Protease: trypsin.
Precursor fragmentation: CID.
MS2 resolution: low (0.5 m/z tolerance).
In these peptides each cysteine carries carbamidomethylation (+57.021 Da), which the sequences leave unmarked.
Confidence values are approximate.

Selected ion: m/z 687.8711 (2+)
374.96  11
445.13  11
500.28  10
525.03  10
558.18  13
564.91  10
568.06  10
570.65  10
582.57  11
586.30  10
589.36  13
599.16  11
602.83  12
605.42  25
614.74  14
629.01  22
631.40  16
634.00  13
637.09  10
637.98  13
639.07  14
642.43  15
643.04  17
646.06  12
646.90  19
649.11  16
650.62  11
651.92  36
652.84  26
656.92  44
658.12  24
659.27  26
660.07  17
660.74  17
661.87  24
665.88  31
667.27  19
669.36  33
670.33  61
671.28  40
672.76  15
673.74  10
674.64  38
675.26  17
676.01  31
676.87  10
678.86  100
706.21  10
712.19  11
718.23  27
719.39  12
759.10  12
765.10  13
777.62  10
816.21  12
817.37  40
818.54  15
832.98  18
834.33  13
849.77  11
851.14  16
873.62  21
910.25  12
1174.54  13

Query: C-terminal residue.
Lysine, i.e. K.

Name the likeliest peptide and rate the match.
LSDEIVETILDK
Conf.: 0.99
Not ruled out: none close

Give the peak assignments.
374.96  y3+ +LDK
589.36  y5+ +TI
718.23  y6+ +E
817.37  y7+ +V
1174.54  y10+ +DEI
631.40  y11++ +S
445.13  b4+
558.18  b5+ +I
678.86  prec-H2O++
719.39  y6+ M+1
818.54  y7+ M+1

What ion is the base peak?
m/z 678.86, ion prec-H2O++, the whole peptide after loss of water.